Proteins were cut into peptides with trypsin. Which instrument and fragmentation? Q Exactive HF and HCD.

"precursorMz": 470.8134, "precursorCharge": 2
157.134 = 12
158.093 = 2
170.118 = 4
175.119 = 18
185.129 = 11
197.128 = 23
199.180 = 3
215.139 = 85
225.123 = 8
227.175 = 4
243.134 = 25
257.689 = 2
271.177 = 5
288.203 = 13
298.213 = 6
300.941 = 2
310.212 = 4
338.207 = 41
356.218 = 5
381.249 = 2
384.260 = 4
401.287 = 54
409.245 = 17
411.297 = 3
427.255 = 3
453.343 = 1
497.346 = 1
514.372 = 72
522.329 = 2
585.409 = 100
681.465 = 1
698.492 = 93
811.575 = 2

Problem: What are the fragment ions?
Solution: 175.119 -> y1 +R, 288.203 -> y2 +L, 401.287 -> y3 +L, 514.372 -> y4 +I, 257.689 -> y4++, 585.409 -> y5 +A, 698.492 -> y6 +L, 811.575 -> y7 +I, 243.134 -> b2 +EI, 356.218 -> b3 +L, 427.255 -> b4 +A, 158.093 -> y1-NH3, 271.177 -> y2-NH3, 384.260 -> y3-NH3, 497.346 -> y4-NH3, 681.465 -> y6-NH3, 225.123 -> b2-H2O, 338.207 -> b3-H2O, 409.245 -> b4-H2O, 522.329 -> b5-H2O, 215.139 -> a2, 157.134 -> int(LA-CO), 185.129 -> int(LA), 199.180 -> int(IL-CO), 227.175 -> int(IL), 298.213 -> int(ILA), 411.297 -> int(ILAI)

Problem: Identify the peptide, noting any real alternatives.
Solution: EILAILLR (very strong, 99%)